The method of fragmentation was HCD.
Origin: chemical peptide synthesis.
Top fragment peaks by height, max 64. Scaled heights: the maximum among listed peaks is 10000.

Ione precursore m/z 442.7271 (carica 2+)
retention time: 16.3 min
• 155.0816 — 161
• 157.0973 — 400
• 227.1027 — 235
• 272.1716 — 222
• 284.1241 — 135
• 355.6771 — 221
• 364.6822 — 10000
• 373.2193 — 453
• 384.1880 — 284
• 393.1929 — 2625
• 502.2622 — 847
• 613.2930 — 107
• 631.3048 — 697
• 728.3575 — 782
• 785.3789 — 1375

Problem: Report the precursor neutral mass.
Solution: 883.440 Da, which is the difference m/z − 1.00728 multiplied by 2.

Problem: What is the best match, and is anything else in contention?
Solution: VGPEETPR
Posterior probability: 0.99

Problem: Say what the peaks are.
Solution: y6(2+) at 364.6822, y7(2+) at 393.1929, y7 at 785.3789, y4 at 502.2622, y6 at 728.3575, y5 at 631.3048, y3 at 373.2193, b2 at 157.0973, y7-H2O(2+) at 384.1880, PE internal at 227.1027, y2 at 272.1716, y6-H2O(2+) at 355.6771, GP internal at 155.0816, GPE internal at 284.1241

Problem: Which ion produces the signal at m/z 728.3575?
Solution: What appears at m/z 728.3575 is y6, namely the last 6 residues (PEETPR), charge 1+.